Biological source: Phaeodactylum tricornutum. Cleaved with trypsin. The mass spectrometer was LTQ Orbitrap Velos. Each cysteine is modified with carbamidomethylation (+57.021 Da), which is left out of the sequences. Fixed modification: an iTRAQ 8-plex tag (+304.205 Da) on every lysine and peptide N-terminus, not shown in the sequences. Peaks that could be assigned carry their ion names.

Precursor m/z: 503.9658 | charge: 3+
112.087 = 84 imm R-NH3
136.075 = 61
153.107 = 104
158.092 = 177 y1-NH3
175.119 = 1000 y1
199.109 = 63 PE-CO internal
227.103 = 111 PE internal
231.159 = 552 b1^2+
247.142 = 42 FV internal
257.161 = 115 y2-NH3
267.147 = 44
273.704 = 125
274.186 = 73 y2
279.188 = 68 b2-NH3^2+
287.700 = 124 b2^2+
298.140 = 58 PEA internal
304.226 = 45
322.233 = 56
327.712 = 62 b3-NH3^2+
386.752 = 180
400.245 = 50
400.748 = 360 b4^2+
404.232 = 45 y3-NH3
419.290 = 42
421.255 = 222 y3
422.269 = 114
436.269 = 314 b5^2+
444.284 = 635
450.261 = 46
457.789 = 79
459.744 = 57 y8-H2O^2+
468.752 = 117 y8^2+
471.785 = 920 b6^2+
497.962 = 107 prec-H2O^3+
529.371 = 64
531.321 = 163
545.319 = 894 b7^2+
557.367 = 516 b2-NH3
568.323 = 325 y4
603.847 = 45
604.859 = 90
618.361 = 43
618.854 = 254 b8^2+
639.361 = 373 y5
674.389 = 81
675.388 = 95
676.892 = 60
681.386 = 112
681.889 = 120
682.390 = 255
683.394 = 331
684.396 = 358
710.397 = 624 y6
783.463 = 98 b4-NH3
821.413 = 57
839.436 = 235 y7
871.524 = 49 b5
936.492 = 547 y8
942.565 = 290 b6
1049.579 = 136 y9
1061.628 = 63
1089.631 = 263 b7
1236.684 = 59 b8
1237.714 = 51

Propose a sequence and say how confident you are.
#1 RLPEAAFFVR, 99%

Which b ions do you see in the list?
b1, b2, b4, b5, b6, b7 and b8.